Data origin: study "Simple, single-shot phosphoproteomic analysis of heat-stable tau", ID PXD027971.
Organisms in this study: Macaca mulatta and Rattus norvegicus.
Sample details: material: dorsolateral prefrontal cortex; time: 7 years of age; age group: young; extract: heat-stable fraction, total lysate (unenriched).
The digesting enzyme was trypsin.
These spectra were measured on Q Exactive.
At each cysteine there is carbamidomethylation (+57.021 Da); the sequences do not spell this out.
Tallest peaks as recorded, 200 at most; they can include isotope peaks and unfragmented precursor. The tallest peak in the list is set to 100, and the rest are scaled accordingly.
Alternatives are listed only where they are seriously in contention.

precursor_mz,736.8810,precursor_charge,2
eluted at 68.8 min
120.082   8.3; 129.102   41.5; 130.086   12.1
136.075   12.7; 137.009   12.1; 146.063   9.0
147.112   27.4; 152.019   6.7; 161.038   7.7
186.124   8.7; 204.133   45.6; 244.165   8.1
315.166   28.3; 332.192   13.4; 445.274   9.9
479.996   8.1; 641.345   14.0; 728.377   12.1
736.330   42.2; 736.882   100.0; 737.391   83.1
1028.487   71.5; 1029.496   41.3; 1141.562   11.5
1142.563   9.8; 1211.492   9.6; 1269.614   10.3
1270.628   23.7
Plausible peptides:
  LRNWASGQDLQGK, 0.99
PTMs: none; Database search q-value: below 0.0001; Source protein: NADH dehydrogenase [ubiquinone] 1 alpha subcomplex subunit 7 (EGK_10039, A0A8J8XV89); Protein's organism: Macaca mulatta; Observed mass: 1471.747 Da; Order not shown by the fragments: L1-A5, G7-D9
Interpreted peaks: y1-H2O (129.102); y1-NH3 (130.086); y1 (147.112); y2-H2O (186.124); y2 (204.133); y3-NH3 (315.166); y3 (332.192); y4 (445.274); b5 (641.345); b6 (728.377); prec++ (736.882); b9 (1028.487); b9 isotope (1029.496); b10 (1141.562); b10 isotope (1142.563); b11 (1269.614)